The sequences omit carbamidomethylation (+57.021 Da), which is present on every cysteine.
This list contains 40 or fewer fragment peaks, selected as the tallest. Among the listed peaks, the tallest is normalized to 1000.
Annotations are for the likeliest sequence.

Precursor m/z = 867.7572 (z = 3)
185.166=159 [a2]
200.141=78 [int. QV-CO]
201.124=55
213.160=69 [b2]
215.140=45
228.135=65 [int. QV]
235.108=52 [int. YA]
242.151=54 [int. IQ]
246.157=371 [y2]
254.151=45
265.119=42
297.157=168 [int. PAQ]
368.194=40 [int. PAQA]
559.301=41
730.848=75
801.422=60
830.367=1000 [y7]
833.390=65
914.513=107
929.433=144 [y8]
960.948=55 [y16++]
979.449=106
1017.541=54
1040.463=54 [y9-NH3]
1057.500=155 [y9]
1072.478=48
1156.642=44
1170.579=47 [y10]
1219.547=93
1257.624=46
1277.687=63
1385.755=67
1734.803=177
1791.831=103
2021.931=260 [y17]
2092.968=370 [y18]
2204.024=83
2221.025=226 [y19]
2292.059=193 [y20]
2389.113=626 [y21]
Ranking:
1) VLPAQATEYAFAFIQVPQDEDAR and a sodium ion in place of a proton (+21.982 Da), position not fixed by the fragments (probable, 90%)
Protein match: Staphylococcal nuclease domain-containing protein 1 (Snd1, Q78PY7)
Position in protein: 788-810

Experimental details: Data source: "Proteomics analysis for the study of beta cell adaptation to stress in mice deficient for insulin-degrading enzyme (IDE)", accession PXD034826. The material is from Mus musculus. The sample: strain: NOD; material: pancreatic islets. The sample was digested using trypsin. Acquired on timsTOF. Charge deconvolution was applied to those fragments whose charge was readable.